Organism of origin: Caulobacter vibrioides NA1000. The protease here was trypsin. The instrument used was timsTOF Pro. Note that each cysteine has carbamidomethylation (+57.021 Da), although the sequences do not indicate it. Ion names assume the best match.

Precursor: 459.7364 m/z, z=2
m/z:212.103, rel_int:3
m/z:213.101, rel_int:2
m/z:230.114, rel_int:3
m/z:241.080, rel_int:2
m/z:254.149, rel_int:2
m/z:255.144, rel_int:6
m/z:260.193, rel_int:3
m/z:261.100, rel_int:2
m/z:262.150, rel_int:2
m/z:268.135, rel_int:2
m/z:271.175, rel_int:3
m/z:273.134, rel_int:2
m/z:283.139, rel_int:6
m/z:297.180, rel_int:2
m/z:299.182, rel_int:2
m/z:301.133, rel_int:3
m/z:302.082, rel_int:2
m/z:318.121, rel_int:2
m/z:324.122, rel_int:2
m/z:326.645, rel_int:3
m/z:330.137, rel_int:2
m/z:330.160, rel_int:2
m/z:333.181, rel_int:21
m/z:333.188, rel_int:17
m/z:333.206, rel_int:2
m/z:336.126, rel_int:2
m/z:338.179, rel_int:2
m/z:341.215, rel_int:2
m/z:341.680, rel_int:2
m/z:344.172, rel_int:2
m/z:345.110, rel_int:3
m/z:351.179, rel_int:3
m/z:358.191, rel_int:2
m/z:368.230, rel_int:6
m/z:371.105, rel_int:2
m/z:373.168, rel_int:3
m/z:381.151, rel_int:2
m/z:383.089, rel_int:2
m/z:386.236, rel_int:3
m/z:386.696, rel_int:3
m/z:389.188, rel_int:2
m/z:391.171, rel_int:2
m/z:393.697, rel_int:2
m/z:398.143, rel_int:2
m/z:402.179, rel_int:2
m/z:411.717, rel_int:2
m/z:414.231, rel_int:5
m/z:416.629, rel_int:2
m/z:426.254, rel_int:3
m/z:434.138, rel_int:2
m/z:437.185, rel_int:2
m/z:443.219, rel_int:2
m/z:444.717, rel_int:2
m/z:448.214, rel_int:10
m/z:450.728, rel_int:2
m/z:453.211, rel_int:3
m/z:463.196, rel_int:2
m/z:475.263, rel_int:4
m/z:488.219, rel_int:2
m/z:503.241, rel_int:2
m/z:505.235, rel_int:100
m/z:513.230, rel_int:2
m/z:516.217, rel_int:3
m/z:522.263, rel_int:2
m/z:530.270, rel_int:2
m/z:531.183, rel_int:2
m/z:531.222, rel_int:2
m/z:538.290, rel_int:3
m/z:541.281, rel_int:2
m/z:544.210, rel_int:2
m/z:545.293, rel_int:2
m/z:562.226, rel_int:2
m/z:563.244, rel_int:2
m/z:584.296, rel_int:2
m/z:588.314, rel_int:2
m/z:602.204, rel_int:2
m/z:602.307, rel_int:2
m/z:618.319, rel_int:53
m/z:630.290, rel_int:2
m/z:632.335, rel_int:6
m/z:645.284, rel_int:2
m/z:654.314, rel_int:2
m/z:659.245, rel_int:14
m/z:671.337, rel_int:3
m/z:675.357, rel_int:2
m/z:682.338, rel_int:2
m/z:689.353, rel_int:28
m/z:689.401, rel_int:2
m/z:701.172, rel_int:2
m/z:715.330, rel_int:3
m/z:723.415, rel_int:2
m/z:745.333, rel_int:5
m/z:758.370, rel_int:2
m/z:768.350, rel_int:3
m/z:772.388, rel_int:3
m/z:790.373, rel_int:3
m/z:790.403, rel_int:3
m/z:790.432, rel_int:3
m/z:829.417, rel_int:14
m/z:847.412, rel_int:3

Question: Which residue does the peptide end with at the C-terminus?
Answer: Arginine (R)

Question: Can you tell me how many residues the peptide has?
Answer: Its length is 10 residues.

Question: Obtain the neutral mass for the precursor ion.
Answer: With 1.00728 as the proton mass, (m/z − 1.00728) × 2 = 917.458 Da.

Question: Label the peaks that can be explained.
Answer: y2 +SR at 262.150, y3 +A at 333.188, y4 +D at 448.214, y5 +G at 505.235, y6 +L at 618.319, y7 +A at 689.353, y8 +T at 790.403, b3 +AGT at 230.114, b5 +AL at 414.231, y7-H2O at 671.337, y8-H2O at 772.388, y8-H2O²⁺ at 386.696, y9-H2O at 829.417, b3-H2O at 212.103, b4-H2O at 283.139, a5 at 386.236, precursor-H2O²⁺ at 450.728

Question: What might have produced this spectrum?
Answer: AGTALGDASR (firm, 99%)

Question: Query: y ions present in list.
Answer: y2, y3, y4, y5, y6, y7 and y8.

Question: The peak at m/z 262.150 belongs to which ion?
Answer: m/z 262.150, ion y2, the last 2 residues (SR), charge 1+.